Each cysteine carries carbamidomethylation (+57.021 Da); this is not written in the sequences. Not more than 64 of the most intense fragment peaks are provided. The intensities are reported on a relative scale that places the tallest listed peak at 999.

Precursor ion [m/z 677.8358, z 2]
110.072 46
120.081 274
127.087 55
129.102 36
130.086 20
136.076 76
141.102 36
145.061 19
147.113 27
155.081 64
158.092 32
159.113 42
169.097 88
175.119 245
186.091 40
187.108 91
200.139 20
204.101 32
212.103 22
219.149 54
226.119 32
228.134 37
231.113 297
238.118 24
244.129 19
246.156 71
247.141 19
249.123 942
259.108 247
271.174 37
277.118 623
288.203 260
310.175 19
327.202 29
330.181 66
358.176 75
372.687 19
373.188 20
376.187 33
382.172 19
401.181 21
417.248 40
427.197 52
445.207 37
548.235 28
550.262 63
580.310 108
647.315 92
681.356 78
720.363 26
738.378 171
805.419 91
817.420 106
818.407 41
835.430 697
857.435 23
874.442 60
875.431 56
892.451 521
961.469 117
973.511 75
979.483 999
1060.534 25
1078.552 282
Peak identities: {"F immonium": 120.08, "int(GP-CO)": 127.09, "Y immonium": 136.08, "int(SG)": 145.06, "int(GP)": 155.08, "y1-NH3+": 158.09, "int(VS-CO)": 159.11, "int(VS-H2O)": 169.10, "y1+": 175.12, "int(VS)": 187.11, "int(GPG)": 212.10, "int(FV-CO)": 219.15, "int(VSG-H2O)": 226.12, "int(VSG)": 244.13, "int(FV)": 247.14, "a2+": 249.12, "b2-H2O+": 259.11, "y2-NH3+": 271.17, "b2+": 277.12, "y2+": 288.20, "b3-H2O+": 358.18, "b3+": 376.19, "y3+": 417.25, "b4-H2O+": 445.21, "int(PGTYE)": 548.24, "y4+": 580.31, "y5+": 681.36, "y6-H2O+": 720.36, "y6+": 738.38, "y7-H2O+": 817.42, "y7-NH3+": 818.41, "y7+": 835.43, "y8-H2O+": 874.44, "y8-NH3+": 875.43, "y8+": 892.45, "y9-H2O+": 961.47, "y9+": 979.48, "y10-H2O+": 1060.53, "y10+": 1078.55}
Peptide matches:
1. EFVSGPGTYELR, confident
Modifications: none
Calculated monoisotopic mass: 1353.6565 Da
Share of listed intensity explained: 84%
From protein: Exosome complex component CSL4 (LOC118270363, A0A2H1VMY6)
Taxon: Spodoptera frugiperda
Precursor neutral mass: 1353.657 Da
Order not shown by the fragments: E1-F2

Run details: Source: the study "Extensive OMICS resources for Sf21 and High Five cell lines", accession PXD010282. Organisms in this study: Spodoptera frugiperda and Trichoplusia ni. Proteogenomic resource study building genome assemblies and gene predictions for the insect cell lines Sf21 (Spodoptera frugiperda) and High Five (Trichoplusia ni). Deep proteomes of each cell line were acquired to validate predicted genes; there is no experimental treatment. Experimental condition: strain: Sf21; material: cells; extract: tryptic peptides, high pH reversed-phase prefractionated; method: MaxQuant Andromeda peak list, HCD FTMS. The sample was digested using trypsin. Charge deconvolution was applied to those fragments whose charge was readable.